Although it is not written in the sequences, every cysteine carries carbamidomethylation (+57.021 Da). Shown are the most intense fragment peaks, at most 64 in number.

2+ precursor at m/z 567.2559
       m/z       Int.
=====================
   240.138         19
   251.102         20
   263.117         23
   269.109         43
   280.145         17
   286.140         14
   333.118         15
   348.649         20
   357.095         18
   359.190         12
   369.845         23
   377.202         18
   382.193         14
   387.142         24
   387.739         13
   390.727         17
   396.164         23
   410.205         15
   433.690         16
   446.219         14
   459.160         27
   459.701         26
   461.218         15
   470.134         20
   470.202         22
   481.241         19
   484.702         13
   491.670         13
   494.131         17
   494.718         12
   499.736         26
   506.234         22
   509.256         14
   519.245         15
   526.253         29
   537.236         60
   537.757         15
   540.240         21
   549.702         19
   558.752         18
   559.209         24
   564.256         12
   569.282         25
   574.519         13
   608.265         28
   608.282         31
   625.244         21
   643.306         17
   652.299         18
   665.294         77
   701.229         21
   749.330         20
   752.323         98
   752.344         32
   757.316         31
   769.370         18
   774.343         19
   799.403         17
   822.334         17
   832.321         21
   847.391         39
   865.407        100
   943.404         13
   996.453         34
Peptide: HMISGACTEK
Certainty: 99%
PTMs: only the fixed ones
Chemical formula: C45H76N14O16S2
Calculated mass: 1132.5005 Da
Share of listed intensity explained: 39%
Bonds covered: 7 of 9
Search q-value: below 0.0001
Precursor neutral mass: 1132.497 Da
Order taken from the database: T8-K10
Identified fragments: 269.109 b(2), 359.190 y(3)-H2O, 377.202 y(3), 382.193 b(3), 526.253 b(5), 537.236 y(4), 558.752 precursor-NH3++, 608.265 y(5), 665.294 y(6), 752.323 y(7), 757.316 b(7), 847.391 y(8)-H2O, 865.407 y(8), 996.453 y(9)

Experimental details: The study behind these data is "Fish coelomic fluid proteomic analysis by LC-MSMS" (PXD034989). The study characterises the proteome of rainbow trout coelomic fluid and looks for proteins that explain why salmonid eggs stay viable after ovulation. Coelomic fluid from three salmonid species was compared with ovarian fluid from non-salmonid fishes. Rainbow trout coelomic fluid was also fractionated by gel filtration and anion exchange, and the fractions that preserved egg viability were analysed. The peptides result from digestion with trypsin. Spectrometer: timsTOF Pro.